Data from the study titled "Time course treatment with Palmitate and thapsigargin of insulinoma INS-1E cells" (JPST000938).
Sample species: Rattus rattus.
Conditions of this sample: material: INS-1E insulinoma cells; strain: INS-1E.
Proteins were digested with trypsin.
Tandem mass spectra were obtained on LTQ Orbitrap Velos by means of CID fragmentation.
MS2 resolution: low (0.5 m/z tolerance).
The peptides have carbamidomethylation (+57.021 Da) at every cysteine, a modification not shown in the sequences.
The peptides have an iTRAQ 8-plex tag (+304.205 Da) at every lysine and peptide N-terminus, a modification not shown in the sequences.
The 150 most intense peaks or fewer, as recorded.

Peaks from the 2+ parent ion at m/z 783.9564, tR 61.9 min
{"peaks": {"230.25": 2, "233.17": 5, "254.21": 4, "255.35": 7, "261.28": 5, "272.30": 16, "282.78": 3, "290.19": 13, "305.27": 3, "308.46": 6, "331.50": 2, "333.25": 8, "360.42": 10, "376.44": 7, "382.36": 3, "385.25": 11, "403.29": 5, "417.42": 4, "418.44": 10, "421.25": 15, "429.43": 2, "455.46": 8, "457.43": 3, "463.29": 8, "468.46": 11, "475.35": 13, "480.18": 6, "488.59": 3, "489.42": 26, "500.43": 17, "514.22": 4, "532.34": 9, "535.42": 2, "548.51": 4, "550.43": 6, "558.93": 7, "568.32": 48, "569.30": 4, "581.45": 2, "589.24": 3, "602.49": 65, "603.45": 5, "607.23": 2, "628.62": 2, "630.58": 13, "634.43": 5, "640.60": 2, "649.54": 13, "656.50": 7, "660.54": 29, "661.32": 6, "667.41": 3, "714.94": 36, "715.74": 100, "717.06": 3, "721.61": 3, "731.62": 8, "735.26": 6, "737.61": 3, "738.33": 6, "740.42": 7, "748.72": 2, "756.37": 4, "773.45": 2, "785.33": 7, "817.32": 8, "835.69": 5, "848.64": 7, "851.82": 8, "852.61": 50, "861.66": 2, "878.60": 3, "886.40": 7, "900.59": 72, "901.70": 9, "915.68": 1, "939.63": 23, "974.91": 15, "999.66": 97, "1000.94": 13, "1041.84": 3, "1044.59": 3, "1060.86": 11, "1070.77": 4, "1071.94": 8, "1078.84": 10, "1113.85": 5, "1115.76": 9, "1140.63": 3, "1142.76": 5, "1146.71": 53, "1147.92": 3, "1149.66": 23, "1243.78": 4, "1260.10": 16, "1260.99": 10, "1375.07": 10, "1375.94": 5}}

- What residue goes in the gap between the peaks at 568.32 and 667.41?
  gap=99.09; residue=valine (V); residue mass=99.07

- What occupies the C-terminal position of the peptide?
  Residue: serine (S).

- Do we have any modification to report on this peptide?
  None to report.

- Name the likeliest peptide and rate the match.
  LALLGQVFLDSS
Conf.: high, 99%
Other possibilities: -

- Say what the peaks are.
  y3-H2O (290.19) | y4-H2O (403.29) | b1 (418.44) | y4 (421.25) | b2 (489.42) | y5 (568.32) | y5 isotope (569.30) | b3 (602.49) | b3 isotope (603.45) | y6 (667.41) | b4 (715.74) | y8 (852.61) | b6 (900.59) | b6 isotope (901.70) | b7 (999.66) | b8 (1146.71) | y11 (1149.66)

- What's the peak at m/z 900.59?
  Ion: b6. m/z: 900.59. Corresponds to the first 6 residues (LALLGQ), charge 1+.